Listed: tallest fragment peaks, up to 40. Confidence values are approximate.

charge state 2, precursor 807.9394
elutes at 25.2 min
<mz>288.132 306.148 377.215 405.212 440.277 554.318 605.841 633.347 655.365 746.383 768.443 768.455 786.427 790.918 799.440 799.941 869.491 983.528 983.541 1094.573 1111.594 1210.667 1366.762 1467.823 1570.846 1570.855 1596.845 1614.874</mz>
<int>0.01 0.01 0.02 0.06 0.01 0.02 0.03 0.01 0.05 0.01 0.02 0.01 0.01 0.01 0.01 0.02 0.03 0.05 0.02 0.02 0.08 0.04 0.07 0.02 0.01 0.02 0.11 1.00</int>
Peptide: FTGVVQNTITNHKR (very strong)
Elemental formula: C70H115N23O21
Theoretical neutral mass: 1613.8638 Da
Explained intensity: 86%
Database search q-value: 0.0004
Specificity: one end was not made by the enzyme
Order not fixed by the main ion series: H12-R14
Peak assignments: 1614.874 [parent] | 1111.594 [y(9)] | 1366.762 [y(12)] | 405.212 [b(4)] | 655.365 [y(5)] | 1210.667 [y(10)] | 605.841 [y(10)(2+)] | 869.491 [y(7)] | 799.941 [parent-NH3(2+) isotope] | 1094.573 [y(9)-NH3] | 983.541 [y(8)] | 1467.823 [y(13)] | 768.443 [y(6)] | 554.318 [y(4)] | 440.277 [y(3)] | 799.440 [parent-NH3(2+)] | 746.383 [b(7)] | 306.148 [b(3)] | 288.132 [b(3)-H2O]

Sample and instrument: The sample is from Chryseobacterium nematophagum. Sample details: material: culture supernatant (secreted proteins); genotype: wild type; time: overnight culture; extract: TCA precipitation. Digestion: trypsin. What were the spectra measured on? timsTOF HT.